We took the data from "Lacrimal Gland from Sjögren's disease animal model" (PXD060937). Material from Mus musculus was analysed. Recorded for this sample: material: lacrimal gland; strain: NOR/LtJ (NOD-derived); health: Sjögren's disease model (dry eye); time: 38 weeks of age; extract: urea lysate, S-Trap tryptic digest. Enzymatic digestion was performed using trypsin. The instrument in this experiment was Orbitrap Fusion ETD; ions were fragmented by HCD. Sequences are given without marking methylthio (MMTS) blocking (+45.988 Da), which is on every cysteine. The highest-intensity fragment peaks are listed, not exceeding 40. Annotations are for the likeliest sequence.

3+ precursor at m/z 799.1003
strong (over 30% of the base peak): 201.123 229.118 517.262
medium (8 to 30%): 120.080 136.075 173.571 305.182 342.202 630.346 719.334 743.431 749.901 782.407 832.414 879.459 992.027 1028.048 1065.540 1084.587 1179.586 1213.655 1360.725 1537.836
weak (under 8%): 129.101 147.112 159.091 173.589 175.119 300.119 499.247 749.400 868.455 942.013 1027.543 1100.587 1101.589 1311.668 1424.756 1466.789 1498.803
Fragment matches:
147.112: y1 +K
305.182: y3 +SA
517.262: y5 +PD
630.346: y6 +I
743.431: y7 +L
1100.587: y10 +DEL
1213.655: y11 +I
1360.725: y12 +F
749.400: y13²⁺ +H
992.027: y18²⁺
1027.543: y19²⁺ +A
229.118: b2 +DI
342.202: b3 +L
129.101: y1-H2O
499.247: y5-H2O
201.123: a2
300.119: internal-PDS
120.080: imm. F
749.901: y13²⁺ iso1
1028.048: y19²⁺ iso1
1101.589: y10 iso1
Top candidate: DILATN[+0.9840]GVIHFIDELLIPDSAK
Match probability: 90%
Modifications: deamidation on N6 | Calculated monoisotopic mass: 2394.2682 Da | Precursor mass error: +4.5 ppm | Organism: Mus musculus | Order not shown by the fragments: D1-I2, T5-I9, D13-L15, P18-D19, S20-A21